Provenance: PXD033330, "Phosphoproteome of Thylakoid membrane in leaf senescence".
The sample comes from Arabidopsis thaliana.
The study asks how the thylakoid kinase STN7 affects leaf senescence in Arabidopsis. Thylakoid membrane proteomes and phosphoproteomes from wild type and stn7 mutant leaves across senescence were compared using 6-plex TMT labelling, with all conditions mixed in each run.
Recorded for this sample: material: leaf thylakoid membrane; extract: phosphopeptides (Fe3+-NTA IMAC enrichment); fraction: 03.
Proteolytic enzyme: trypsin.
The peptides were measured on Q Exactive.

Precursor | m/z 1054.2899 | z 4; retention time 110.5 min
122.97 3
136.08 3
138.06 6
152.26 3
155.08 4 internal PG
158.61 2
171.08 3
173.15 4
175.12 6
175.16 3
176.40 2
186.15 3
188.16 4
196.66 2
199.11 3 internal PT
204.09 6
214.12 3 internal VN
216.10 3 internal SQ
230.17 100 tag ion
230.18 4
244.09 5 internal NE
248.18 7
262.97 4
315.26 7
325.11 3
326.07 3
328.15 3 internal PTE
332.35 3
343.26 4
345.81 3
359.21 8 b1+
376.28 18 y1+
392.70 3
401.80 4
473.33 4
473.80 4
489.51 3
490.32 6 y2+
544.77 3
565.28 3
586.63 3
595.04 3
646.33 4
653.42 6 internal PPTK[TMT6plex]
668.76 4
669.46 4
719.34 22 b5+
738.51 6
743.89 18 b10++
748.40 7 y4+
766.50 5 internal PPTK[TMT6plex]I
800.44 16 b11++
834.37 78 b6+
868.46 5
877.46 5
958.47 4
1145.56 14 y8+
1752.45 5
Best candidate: [TMT6plex]-ESSADDPPTK[TMT6plex]IPTELNSQSTVVNEAPGNEEENK[TMT6plex] [0.90]
Modified residues: a TMT 6/10/11-plex tag on the N-terminus, a TMT 6/10/11-plex tag on K10 and a TMT 6/10/11-plex tag on K33; Intensity explained: 67%; Bond coverage: 9 of 32; Residues the ladder does not order: S2-D5, P7-K10, P12-A25, P26-E29